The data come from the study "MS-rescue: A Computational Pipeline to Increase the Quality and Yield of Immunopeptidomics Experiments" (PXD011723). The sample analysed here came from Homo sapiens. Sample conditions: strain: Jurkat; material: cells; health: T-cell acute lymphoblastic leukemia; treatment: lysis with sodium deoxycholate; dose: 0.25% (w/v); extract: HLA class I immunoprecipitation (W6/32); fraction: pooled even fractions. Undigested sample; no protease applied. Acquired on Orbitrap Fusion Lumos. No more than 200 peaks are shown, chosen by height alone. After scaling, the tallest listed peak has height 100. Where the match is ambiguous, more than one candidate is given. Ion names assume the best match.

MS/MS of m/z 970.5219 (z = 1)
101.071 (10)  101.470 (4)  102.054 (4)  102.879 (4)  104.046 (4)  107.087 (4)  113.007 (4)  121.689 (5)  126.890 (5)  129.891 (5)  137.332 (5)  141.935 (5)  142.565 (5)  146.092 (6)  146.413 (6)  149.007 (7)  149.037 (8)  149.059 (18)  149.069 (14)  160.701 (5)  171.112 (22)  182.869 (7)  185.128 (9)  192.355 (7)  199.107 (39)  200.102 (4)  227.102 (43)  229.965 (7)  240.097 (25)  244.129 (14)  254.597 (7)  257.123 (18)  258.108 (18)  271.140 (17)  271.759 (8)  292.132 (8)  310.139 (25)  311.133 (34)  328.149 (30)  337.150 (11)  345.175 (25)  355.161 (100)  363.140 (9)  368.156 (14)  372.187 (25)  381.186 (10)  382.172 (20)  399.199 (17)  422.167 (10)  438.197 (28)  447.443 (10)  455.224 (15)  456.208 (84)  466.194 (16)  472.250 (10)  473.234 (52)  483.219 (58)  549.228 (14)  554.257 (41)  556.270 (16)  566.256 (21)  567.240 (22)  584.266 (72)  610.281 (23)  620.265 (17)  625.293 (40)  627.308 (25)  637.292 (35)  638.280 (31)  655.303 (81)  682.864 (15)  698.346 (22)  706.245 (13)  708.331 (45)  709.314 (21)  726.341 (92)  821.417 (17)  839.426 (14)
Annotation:
  199.107 b2
  328.149 b3
  456.208 b4
  584.266 b5
  655.303 b6
  726.341 b7
  839.426 b8
  438.197 b4-H2O
  566.256 b5-H2O
  567.240 b5-NH3
  637.292 b6-H2O
  638.280 b6-NH3
  708.331 b7-H2O
  709.314 b7-NH3
  821.417 b8-H2O
  171.112 a2
  556.270 a5
  627.308 a6
  698.346 a7
  271.140 internal QAA
  337.150 internal PEQ-H2O
  355.161 internal PEQ
  399.199 internal QQAA
  483.219 internal PEQQ
  554.257 internal PEQQA
  625.293 internal PEQQAA
  101.071 Q immonium
  102.054 E immonium
Ranking:
- TPEQQAAIL, 99%
Modified residues: none
Formula: C42H71N11O15
Mass error: +1.6 ppm
Protein's organism: Homo sapiens
Neutral mass: 969.515 Da